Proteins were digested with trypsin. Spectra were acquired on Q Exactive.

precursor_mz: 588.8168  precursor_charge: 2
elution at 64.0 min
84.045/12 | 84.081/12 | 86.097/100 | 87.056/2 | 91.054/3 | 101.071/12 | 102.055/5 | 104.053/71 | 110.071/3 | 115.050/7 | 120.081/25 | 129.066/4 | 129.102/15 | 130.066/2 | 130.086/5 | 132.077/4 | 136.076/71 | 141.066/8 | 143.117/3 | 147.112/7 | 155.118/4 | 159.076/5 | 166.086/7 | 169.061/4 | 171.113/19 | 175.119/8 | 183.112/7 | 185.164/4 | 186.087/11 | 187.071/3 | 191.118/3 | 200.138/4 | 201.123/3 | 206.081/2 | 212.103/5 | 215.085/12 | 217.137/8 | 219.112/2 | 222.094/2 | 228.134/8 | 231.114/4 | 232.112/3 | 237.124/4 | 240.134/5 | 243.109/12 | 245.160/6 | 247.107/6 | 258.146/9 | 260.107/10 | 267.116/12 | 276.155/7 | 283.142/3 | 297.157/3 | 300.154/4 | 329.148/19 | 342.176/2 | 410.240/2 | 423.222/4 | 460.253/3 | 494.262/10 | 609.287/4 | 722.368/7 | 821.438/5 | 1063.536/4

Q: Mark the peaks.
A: 147.11 y1 +K, 276.16 y2 +E, 423.22 y3 +F, 494.26 y4 +A, 609.29 y5 +D, 722.37 y6 +L, 821.44 y7 +V, 1063.54 y10 +GGQ, 171.11 b2 +IG, 228.13 b3 +G, 129.10 y1-H2O, 130.09 y1-NH3, 258.15 y2-H2O, 143.12 a2, 200.14 a3, 243.11 int. GGQ, 300.15 int. LDA, 342.18 int. GGQV, 84.05 imm. E-H2O, 84.08 imm. K-NH3, 86.10 imm. L/I, 101.07 imm. Q, 102.06 imm. E, 120.08 imm. F

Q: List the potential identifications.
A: IGGQVLDAFEK - almost certain

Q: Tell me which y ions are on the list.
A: y1, y2, y3, y4, y5, y6, y7 and y10.

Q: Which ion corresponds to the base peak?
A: m/z 86.097: imm. L/I, the immonium ion of leucine or isoleucine.